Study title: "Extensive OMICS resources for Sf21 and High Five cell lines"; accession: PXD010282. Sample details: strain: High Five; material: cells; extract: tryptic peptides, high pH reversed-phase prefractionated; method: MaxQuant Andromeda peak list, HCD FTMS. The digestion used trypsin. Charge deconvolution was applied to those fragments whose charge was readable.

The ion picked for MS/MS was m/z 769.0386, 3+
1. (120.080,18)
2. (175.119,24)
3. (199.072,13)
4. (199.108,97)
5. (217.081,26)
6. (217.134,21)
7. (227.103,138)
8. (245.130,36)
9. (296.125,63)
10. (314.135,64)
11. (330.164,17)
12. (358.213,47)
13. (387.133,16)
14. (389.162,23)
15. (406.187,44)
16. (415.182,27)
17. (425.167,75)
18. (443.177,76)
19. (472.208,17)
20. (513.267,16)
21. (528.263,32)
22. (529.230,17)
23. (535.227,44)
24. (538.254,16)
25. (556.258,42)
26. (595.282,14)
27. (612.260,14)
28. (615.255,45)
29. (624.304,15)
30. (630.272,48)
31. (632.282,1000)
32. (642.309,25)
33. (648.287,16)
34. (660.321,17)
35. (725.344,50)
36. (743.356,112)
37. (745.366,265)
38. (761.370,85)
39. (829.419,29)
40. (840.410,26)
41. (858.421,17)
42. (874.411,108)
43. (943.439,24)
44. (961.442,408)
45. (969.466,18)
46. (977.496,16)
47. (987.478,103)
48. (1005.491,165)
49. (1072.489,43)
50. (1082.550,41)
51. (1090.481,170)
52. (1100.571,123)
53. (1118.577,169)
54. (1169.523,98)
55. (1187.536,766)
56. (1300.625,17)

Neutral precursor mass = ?
2304.094 Da [(m/z − 1.00728) × 3].

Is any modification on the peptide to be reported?
Yes, the peptide has carbamidomethylation on C19.

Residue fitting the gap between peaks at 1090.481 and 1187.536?
The match is proline (P): gap 97.055, residue mass 97.053.

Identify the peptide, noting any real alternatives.
IGTTGTETPFLPESELPEC(+57.02)AR
Confidence: 0.99

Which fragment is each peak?
120.080 F immonium | 175.119 y(1)+ | 199.072 int ES-H2O | 199.108 int TP | 217.081 int ES | 217.134 int PF-CO | 227.103 int PE | 245.130 int PF | 296.125 int PES-H2O | 314.135 int PES | 330.164 int SEL | 358.213 int PFL | 387.133 int PEC(+57.02) | 389.162 y(3)-NH3+ | 406.187 y(3)+ | 443.177 int PESE | 513.267 b(6)-H2O+ | 535.227 y(4)+ | 556.258 int PESEL | 615.255 y(5)-NH3+ | 632.282 y(5)+ | 642.309 b(7)-H2O+ | 660.321 b(7)+ | 743.356 b(8)-H2O+ | 745.366 y(6)+ | 761.370 b(8)+ | 840.410 b(9)-H2O+ | 858.421 b(9)+ | 874.411 y(7)+ | 943.439 y(8)-H2O+ | 961.442 y(8)+ | 977.496 a(10)+ | 987.478 b(10)-H2O+ | 1005.491 b(10)+ | 1090.481 y(9)+ | 1100.571 b(11)-H2O+ | 1118.577 b(11)+ | 1169.523 y(10)-H2O+ | 1187.536 y(10)+ | 1300.625 y(11)+